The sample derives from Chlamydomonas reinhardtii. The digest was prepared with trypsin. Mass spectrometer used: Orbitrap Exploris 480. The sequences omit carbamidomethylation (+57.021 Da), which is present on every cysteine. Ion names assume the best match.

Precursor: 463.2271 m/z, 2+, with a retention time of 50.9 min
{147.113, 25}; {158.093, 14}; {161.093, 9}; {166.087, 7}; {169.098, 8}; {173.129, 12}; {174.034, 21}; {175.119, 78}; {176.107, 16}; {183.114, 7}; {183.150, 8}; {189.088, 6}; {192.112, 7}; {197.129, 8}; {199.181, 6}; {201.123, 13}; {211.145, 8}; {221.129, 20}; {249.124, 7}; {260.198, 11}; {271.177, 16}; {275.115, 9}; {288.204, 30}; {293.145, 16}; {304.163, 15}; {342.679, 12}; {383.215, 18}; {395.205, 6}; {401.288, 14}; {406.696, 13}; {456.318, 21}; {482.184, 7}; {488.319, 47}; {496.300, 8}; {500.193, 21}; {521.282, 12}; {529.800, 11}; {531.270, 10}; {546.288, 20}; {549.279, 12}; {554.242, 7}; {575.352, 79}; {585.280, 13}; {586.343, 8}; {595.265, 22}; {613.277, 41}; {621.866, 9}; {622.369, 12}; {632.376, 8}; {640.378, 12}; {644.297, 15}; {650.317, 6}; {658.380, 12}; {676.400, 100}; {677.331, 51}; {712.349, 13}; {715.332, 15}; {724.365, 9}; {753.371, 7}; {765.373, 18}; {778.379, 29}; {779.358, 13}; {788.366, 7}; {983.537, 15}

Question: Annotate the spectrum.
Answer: 175.119 y1 +R; 288.204 y2 +I; 546.288 y4 +EE; 677.331 y5 +M; 778.379 y6 +T; 249.124 b2 +FT; 158.093 y1-NH3; 271.177 y2-NH3; 221.129 a2

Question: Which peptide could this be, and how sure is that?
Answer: FTMEEIR
Probability: 99%

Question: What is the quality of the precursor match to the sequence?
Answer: The calculated m/z is 463.2260, so the error is +2.3 ppm.

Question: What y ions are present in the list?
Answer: y1, y2, y4, y5 and y6.

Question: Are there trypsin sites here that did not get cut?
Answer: Count: 0.